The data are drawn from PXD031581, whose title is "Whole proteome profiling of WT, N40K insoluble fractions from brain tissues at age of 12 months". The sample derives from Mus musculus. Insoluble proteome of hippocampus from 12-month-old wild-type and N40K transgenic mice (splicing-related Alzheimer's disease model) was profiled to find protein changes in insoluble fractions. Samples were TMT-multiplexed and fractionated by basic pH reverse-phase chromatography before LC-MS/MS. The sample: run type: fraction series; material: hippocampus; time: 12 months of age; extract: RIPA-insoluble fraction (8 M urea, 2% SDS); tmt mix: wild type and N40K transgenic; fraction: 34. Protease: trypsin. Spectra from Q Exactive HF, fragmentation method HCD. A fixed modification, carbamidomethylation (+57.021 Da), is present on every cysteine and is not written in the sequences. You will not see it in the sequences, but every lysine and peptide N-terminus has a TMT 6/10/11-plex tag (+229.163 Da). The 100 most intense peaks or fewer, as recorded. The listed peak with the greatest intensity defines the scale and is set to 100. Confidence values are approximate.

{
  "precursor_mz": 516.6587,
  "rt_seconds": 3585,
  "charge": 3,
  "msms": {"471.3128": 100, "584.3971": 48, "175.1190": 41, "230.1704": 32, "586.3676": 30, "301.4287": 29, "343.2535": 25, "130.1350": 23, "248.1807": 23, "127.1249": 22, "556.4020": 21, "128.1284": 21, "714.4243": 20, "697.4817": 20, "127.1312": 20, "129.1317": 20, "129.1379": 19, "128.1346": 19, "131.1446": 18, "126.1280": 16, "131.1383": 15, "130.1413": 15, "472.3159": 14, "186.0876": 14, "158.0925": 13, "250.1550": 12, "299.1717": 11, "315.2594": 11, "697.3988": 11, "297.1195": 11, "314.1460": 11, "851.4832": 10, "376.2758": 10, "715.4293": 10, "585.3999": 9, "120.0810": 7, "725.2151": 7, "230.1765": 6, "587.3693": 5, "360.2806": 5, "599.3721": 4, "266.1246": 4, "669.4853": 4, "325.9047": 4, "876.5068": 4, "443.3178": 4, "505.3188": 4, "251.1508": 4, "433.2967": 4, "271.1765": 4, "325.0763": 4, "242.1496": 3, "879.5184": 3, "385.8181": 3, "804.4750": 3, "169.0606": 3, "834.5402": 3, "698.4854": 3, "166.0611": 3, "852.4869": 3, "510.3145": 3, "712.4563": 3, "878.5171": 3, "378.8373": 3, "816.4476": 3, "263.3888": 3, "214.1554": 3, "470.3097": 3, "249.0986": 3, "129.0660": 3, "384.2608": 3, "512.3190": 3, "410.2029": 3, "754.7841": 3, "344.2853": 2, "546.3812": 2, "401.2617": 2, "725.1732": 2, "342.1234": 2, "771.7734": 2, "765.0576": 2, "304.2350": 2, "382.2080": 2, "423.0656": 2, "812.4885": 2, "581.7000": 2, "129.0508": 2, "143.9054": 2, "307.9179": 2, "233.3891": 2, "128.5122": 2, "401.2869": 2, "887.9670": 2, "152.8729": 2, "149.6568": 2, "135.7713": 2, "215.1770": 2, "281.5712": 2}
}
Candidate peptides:
1) LQILHQGQLLR, 0.99
Molecular formula: C67[13C]4H123N20[15N]O17
Intensity explained: 76%
Bonds covered: 9 of 10
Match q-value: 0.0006
Protein's organism: Mus musculus
Order taken from the database: none
Annotated peaks: y1+ at 175.1190, y3+ at 401.2869, y5+ at 586.3676, y6+ at 714.4243, y7+ at 851.4832, b1+ at 343.2535, b2+ at 471.3128, b3+ at 584.3971, b4+ at 697.4817, b5+ at 834.5402, b7++ at 510.3145, y1-NH3+ at 158.0925, y2-NH3+ at 271.1765, y3-NH3+ at 384.2608, y4-NH3+ at 512.3190, y6-NH3+ at 697.3988, a1+ at 315.2594, a2+ at 443.3178, a3+ at 556.4020, a4+ at 669.4853, int. QG at 186.0876, int. QI-CO at 214.1554, int. QI at 242.1496, int. LH at 251.1508, int. HQ at 266.1246, int. GQL at 299.1717, int. QGQ at 314.1460, whole tag at 230.1704, reporter at 126.1280, reporter at 127.1249, reporter at 127.1312, reporter at 128.1284, reporter at 128.1346, reporter at 129.1317, reporter at 129.1379, reporter at 130.1350, reporter at 130.1413, reporter at 131.1383, reporter at 131.1446, b2+ iso1 at 472.3159, b3+ iso1 at 585.3999, y5+ iso1 at 587.3693, b4+ iso1 at 698.4854, y6+ iso1 at 715.4293, y7+ iso1 at 852.4869